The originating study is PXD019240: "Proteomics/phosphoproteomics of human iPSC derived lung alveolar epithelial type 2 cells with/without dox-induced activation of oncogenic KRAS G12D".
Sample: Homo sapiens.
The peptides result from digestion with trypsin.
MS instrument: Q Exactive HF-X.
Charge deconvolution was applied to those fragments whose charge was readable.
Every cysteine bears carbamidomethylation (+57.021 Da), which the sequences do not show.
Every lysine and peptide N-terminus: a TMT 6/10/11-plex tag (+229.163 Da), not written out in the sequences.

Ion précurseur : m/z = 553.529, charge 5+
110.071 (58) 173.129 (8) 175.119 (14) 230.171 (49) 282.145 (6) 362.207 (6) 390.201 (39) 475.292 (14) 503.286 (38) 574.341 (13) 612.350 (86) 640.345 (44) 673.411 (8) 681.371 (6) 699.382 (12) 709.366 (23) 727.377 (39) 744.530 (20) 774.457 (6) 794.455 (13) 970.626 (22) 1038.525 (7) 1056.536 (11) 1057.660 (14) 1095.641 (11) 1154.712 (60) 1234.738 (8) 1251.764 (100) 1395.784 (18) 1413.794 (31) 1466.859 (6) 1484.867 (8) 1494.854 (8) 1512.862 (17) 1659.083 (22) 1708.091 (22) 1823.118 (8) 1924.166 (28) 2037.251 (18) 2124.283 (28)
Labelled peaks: 175.119 is y1, 744.530 is y4, 970.626 is y6, 1057.660 is y7, 1154.712 is y8, 1251.764 is y9, 1708.091 is y11, 1823.118 is y12, 1924.166 is y13, 2037.251 is y14, 2124.283 is y15, 390.201 is b1, 503.286 is b2, 640.345 is b3, 727.377 is b4, 1056.536 is b7, 1413.794 is b8, 1512.862 is b9, 1234.738 is y9-NH3, 709.366 is b4-H2O, 1038.525 is b7-H2O, 1395.784 is b8-H2O, 1494.854 is b9-H2O, 362.207 is a1, 475.292 is a2, 612.350 is a3, 699.382 is a4, 1484.867 is a9, 282.145 is int. PPS, 574.341 is int. TDK, 673.411 is int. TDKV, 110.071 is immonium H, 230.171 is intact tag
Leading candidate: CLHSLTDKVPPSPELVKR
How sure: 99%
PTMs: only the fixed ones | Backbone bonds with an ion: 14 of 17 | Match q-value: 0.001 | Protein: Symplekin (SYMPK, Q92797) | Position in protein: 859-876 | Organism: Homo sapiens | Residues the ladder does not order: P13-E14, L15-K17